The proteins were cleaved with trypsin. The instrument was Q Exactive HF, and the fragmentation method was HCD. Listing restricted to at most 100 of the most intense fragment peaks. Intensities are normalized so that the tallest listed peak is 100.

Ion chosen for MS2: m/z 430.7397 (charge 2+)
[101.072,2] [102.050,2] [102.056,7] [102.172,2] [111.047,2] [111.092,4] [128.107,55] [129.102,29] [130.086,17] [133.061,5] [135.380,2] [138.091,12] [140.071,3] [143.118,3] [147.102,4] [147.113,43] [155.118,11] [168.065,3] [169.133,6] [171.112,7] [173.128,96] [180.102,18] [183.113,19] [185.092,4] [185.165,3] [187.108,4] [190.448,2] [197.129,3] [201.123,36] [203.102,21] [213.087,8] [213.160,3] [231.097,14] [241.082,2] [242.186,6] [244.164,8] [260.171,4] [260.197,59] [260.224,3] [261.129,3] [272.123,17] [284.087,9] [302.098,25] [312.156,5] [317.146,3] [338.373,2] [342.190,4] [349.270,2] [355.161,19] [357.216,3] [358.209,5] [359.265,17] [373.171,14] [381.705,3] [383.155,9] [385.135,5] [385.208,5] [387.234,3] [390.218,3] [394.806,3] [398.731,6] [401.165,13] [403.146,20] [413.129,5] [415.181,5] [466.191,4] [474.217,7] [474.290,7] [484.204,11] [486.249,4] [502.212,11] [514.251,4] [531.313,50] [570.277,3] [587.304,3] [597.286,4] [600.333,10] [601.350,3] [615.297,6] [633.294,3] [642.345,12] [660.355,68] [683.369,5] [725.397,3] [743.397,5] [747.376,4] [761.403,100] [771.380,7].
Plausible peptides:
1) VTEGDVLK (99%)
Modifications: none
Monoisotopic mass: 859.4651 Da
Mass error: -0.3 ppm
Explained intensity: 69%
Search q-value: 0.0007
Neutral mass: 859.465 Da
Fragment assignments: Imm-E 102.056, y1-H2O 129.102, y1-NH3 130.086, y1 147.113, a2 173.128, b2-H2O 183.113, internal VL-CO 185.165, b2 201.123, internal TE-CO 203.102, internal TE-H2O 213.087, internal VL 213.160, internal TE 231.097, y2-H2O 242.186, y2 260.197, internal GDV 272.123, internal EGD-H2O 284.087, internal EGD 302.098, b3-H2O 312.156, y3 359.265, internal GDVL 385.208, internal EGDV 401.165, internal TEGD 403.146, a5 474.217, y4 474.290, b5-H2O 484.204, b5 502.212, y5 531.313, y6-H2O 642.345, y6 660.355, y7-H2O 743.397, y7 761.403